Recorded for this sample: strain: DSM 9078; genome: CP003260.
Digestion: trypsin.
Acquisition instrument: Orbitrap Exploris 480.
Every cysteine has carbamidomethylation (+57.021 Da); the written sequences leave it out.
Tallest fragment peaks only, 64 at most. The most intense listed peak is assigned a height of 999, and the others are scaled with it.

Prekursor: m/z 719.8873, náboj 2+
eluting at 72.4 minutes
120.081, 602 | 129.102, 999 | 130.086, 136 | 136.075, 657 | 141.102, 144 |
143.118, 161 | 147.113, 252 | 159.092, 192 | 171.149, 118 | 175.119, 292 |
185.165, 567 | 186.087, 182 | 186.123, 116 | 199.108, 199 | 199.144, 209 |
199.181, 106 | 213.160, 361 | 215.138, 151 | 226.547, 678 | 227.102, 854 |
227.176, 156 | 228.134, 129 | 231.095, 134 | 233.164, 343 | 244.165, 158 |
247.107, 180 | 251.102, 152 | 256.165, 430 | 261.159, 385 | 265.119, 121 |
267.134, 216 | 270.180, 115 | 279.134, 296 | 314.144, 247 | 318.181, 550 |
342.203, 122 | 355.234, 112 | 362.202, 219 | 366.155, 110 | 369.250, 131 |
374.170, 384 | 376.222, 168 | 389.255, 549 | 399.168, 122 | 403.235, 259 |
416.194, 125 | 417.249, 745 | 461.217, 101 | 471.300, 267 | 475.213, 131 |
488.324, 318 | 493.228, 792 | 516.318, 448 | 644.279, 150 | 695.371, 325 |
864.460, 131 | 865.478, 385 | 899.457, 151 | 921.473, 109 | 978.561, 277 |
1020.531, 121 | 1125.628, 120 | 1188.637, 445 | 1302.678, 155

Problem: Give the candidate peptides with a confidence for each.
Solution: {"ANQFLGIGYINTK": "99%"}

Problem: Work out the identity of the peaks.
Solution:
120.081  imm. F
129.102  y1-H2O
130.086  y1-NH3
136.075  imm. Y
147.113  y1
186.087  b2
314.144  b3
362.202  y3
461.217  b4
695.371  y6
865.478  y8
978.561  y9
1125.628  y10